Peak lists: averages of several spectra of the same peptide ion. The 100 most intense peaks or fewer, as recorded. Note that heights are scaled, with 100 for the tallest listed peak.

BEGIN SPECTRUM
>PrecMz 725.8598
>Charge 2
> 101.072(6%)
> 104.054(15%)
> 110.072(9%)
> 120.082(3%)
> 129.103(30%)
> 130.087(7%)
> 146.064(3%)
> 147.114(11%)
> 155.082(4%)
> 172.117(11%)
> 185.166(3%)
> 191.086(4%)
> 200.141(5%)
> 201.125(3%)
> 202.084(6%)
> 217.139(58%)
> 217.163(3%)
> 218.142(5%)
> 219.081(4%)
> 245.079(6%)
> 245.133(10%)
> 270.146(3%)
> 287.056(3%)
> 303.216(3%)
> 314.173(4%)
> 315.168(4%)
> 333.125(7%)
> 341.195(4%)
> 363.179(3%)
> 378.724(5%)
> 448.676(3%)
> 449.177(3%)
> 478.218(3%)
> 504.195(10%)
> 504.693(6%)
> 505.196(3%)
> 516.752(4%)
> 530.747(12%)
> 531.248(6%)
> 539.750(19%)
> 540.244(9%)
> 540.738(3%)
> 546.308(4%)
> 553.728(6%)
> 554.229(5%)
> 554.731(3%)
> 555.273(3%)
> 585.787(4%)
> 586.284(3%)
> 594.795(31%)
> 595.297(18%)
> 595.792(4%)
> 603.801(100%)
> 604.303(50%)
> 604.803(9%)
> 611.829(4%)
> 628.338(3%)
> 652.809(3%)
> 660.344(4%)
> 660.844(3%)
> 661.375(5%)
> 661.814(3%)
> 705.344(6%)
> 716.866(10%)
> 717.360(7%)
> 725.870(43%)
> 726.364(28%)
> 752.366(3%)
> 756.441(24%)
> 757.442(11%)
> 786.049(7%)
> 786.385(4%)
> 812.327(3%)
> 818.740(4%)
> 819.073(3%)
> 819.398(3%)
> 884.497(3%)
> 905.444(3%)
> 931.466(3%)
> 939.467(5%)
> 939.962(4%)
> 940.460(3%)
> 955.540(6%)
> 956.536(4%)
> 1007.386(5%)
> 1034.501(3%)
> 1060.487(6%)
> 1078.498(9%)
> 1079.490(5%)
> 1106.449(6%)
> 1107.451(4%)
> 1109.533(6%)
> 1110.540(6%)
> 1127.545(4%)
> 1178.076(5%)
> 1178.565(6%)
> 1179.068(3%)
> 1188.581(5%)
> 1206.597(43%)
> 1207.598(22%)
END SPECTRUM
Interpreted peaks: y1 +K = 147.114; y3 +GH = 341.195; y8 = 905.444; y10 +GF = 1109.533; y10++ = 555.273; y11 +P = 1206.597; y11++ = 603.801; y12++ +I = 660.344; b2 +MI = 245.133; b7 = 812.327; b12++ = 652.809; y1-H2O = 129.103; y1-NH3 = 130.087; y9-H2O = 1034.501; y11-H2O = 1188.581; y11-H2O++ = 594.795; a2 = 217.139; prec-H2O++ = 716.866; prec++ = 725.870; internal-PG = 155.082; immonium M = 104.054; immonium H = 110.072; immonium F = 120.082; a2 13C = 218.142; y11-H2O++ 13C = 595.297; y11-H2O++ 13C2 = 595.792; y11++ 13C = 604.303; y11++ 13C2 = 604.803; y12++ 13C = 660.844; prec-H2O++ 13C = 717.360; prec++ 13C = 726.364; y10 13C = 1110.540; y11 13C = 1207.598
Candidate peptides:
  MIPGFEDGIKGHK with a sodium ion in place of a proton (+21.982 Da) (unlocalised) [0.99]
Protein: Trigger factor (tig, P0A850)
Protein positions: 194-206

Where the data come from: Source organism: Escherichia coli. The fragments were produced by HCD.